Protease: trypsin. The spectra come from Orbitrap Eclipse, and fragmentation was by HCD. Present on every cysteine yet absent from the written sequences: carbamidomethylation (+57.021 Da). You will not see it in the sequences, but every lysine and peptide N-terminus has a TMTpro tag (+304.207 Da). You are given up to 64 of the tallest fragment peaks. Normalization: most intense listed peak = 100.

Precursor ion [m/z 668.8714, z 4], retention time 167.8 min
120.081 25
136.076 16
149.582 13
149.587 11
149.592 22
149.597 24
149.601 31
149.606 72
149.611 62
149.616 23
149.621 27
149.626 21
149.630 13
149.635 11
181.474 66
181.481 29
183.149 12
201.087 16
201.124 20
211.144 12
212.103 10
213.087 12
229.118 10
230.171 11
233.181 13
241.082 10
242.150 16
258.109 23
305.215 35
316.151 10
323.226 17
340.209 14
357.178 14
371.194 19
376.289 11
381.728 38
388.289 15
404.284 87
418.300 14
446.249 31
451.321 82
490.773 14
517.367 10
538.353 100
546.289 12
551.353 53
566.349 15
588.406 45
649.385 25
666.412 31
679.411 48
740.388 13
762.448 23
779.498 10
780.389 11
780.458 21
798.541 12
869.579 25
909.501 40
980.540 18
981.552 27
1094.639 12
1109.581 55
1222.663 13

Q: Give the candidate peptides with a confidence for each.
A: VFQTEAELQEVISDLQSK, very high, 99%

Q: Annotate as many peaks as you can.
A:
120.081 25 imm(F)
136.076 16 unknown
149.582 13 unknown
149.587 11 unknown
149.592 22 unknown
149.597 24 unknown
149.601 31 unknown
149.606 72 unknown
149.611 62 unknown
149.616 23 unknown
149.621 27 unknown
149.626 21 unknown
149.630 13 unknown
149.635 11 unknown
181.474 66 unknown
181.481 29 unknown
183.149 12 unknown
201.087 16 EA internal
201.124 20 IS internal
211.144 12 unknown
212.103 10 unknown
213.087 12 unknown
229.118 10 EV internal
230.171 11 unknown
233.181 13 unknown
241.082 10 unknown
242.150 16 LQ internal
258.109 23 QE internal
305.215 35 whole tag
316.151 10 ISD internal
323.226 17 unknown
340.209 14 unknown
357.178 14 QEV internal
371.194 19 ELQ internal
376.289 11 a1
381.728 38 unknown
388.289 15 unknown
404.284 87 b1
418.300 14 unknown
446.249 31 unknown
451.321 82 y1
490.773 14 unknown
517.367 10 unknown
538.353 100 y2
546.289 12 unknown
551.353 53 b2
566.349 15 unknown
588.406 45 unknown
649.385 25 y3-NH3
666.412 31 y3
679.411 48 b3
740.388 13 unknown
762.448 23 b4-H2O
779.498 10 y4
780.389 11 unknown
780.458 21 b4
798.541 12 unknown
869.579 25 unknown
909.501 40 b5
980.540 18 b6
981.552 27 y6
1094.639 12 y7
1109.581 55 b7
1222.663 13 b8

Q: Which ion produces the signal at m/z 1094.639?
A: Peak at m/z 1094.639, assigned y7: the last 7 residues (ISDLQSK), charge 1+.

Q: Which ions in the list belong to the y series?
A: y1, y2, y3, y4, y6 and y7.

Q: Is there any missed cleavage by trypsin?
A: No, none.

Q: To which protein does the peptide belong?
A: DNA repair protein RAD50 (RAD50, Q92878, Homo sapiens), residues 687 to 704 (shared; other genes: 1).